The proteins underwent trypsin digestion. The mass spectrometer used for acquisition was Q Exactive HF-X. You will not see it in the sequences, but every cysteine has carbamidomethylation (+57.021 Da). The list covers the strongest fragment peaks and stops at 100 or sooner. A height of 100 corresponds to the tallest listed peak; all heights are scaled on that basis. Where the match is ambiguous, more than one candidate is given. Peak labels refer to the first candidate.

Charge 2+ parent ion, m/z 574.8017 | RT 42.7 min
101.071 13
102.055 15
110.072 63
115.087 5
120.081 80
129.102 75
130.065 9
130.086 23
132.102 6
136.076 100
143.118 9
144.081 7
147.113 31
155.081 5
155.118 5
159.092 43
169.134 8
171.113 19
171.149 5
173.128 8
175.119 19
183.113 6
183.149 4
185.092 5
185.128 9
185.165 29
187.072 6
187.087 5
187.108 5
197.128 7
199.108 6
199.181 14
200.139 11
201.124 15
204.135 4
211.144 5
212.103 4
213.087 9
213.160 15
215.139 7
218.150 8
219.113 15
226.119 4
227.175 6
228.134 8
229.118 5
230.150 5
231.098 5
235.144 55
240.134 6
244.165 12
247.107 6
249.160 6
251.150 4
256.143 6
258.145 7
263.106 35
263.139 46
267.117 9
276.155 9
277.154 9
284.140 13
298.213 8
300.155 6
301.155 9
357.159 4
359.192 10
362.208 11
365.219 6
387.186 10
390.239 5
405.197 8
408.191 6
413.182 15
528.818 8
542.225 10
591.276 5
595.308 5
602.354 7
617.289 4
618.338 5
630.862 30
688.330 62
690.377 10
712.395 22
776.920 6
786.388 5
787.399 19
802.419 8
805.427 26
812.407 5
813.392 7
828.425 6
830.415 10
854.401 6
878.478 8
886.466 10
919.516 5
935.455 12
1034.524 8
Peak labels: y1 147.11, y2 276.16, y3 405.20, y4 591.28, y5 688.33, y6 787.40, y7 886.47, b2 263.14, b3 362.21, y1-H2O 129.10, y1-NH3 130.09, y2-H2O 258.15, y3-H2O 387.19, a2 235.14, internal-PWE 413.18, internal-PWEE 542.23, Imm-E 102.06, Imm-Y 136.08, Imm-W 159.09
Top hit: VYVVPWEEK
Estimated confidence: 99%
Modifications: none
Formula: C56H81N11O15
Calculated mass: 1147.5914 Da
Mass error: -2.2 ppm
Share of listed intensity explained: 40%
Backbone bonds with an ion: 7 of 8
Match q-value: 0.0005
Specificity: one end was not made by the enzyme
Order not shown by the fragments: V1-Y2